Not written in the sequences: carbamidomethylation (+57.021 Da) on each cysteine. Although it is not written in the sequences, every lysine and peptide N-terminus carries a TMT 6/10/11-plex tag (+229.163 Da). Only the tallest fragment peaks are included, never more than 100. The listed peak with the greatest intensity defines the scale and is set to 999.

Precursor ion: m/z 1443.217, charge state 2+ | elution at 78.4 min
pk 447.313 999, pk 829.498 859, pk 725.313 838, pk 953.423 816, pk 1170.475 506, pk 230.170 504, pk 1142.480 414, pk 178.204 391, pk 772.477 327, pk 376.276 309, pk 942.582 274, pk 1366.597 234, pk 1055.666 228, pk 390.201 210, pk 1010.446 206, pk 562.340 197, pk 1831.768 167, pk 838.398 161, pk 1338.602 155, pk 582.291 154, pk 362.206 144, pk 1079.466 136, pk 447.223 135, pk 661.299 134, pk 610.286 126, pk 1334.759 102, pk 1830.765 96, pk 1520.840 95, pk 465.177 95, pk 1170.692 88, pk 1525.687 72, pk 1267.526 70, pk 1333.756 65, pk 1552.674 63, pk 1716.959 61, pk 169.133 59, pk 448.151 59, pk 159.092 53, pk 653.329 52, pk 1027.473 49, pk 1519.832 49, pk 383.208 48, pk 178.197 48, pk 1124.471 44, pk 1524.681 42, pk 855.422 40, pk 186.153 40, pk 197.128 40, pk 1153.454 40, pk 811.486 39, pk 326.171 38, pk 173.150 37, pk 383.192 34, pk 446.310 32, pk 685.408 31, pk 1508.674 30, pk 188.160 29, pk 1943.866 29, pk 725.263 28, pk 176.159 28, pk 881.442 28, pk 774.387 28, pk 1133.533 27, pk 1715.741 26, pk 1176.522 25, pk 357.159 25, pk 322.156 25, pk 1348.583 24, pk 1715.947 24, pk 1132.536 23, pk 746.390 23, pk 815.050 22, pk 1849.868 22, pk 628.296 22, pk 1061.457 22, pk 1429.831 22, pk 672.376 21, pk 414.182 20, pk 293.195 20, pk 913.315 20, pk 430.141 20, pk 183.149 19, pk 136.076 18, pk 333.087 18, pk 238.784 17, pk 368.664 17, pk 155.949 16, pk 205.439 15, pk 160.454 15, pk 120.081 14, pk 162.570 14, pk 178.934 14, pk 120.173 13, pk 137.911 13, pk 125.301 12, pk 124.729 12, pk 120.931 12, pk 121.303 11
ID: CGYDLDGCPVWYDIIGPLDAK
Conf.: 0.99
Calculated mass: 2884.4181 Da
Bond coverage: 19 of 20
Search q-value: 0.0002
Source protein: SEC14-like protein 2 (Sec14l2, Q99J08)
Explained peaks:
* 376.276 = y1 +K
* 447.313 = y2 +A
* 562.340 = y3 +D
* 772.477 = y5 +PL
* 829.498 = y6 +G
* 942.582 = y7 +I
* 1055.666 = y8 +I
* 1170.692 = y9 +D
* 1333.756 = y10 +Y
* 1519.832 = y11 +W
* 1715.947 = y13 +PV
* 390.201 = b1 +C
* 447.223 = b2 +G
* 610.286 = b3 +Y
* 725.313 = b4 +D
* 838.398 = b5 +L
* 953.423 = b6 +D
* 1010.446 = b7 +G
* 1170.475 = b8 +C
* 1267.526 = b9 +P
* 1366.597 = b10 +V
* 1552.674 = b11 +W
* 1715.741 = b12 +Y
* 1830.765 = b13 +D
* 1943.866 = b14 +I
* 811.486 = y6-H2O
* 1348.583 = b10-H2O
* 362.206 = a1
* 582.291 = a3
* 1142.480 = a8
* 1338.602 = a10
* 1524.681 = a11
* 169.133 = internal PV-CO
* 197.128 = internal PV
* 326.171 = internal PLD
* 333.087 = internal DGC
* 357.159 = internal CPV
* 383.192 = internal GPLD
* 383.208 = internal PVW
* 414.182 = internal GCPV
* 430.141 = internal DGCP
* 465.177 = internal WYD
* 661.299 = internal PVWYD
* 774.387 = internal PVWYDI
* 136.076 = Imm-Y
* 159.092 = Imm-W
* 230.170 = tag ion
* 1334.759 = y10 isotope
* 1525.687 = a11 isotope
* 1831.768 = b13 isotope

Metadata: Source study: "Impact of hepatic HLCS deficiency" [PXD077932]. The sample was obtained from Mus musculus. Conditions of this sample: run type: fraction series; material: liver; genotype: Hlcs floxed; time: 24 h fasted; tmt mix: eGFP-injected control and iCre-injected Hlcs liver knockout; fraction: 5. Cleaved with trypsin. Instrument and fragmentation method: Orbitrap Fusion Lumos, HCD.